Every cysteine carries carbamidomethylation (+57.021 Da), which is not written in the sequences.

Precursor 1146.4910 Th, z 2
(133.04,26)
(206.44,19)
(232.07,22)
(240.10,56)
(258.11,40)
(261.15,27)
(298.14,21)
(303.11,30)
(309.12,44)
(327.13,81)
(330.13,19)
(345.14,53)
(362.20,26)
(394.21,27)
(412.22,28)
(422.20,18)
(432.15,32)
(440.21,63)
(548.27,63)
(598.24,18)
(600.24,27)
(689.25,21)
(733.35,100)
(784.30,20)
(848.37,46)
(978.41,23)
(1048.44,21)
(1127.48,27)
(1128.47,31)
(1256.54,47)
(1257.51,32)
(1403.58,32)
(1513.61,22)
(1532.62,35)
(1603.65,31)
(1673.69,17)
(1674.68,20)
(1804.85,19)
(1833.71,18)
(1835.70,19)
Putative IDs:
#1 EQSICAAEEQ[+0.9840]PAEDGQGETNK - 75%
#2 EQSICAAEEQPAEDGQGETNK picked at isotope +1 - 15%
The extra dalton could be deamidation or an isotope peak.
Source protein: Translocation protein SEC63 homolog (SEC63, Q9UGP8)
Peak annotations (first sequence): 133.04 [imm. C(cam)], 232.07 [CA internal], 240.10 [b2-H2O], 258.11 [b2], 261.15 [y2], 298.14 [Q[+0.9840]PA internal], 303.11 [CAA internal], 327.13 [b3-H2O], 330.13 [AEE internal], 345.14 [b3], 362.20 [y3], 432.15 [CAAE internal], 440.21 [b4-H2O], 548.27 [y5], 598.24 [PAEDGQ internal], 600.24 [b5-H2O], 733.35 [y7], 848.37 [y8], 1048.44 [y10], 1127.48 [y11-H2O], 1128.47 [y11-NH3], 1256.54 [y12-H2O], 1257.51 [y12-NH3], 1403.58 [y13], 1532.62 [y14], 1603.65 [y15], 1674.68 [y16]

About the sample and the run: The sample originates from Homo sapiens. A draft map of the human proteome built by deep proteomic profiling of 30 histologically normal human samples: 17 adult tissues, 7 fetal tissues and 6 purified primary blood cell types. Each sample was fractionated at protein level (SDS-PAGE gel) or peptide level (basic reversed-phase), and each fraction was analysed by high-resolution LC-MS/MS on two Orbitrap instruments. Protease for the digest: trypsin. The fragments were produced by HCD.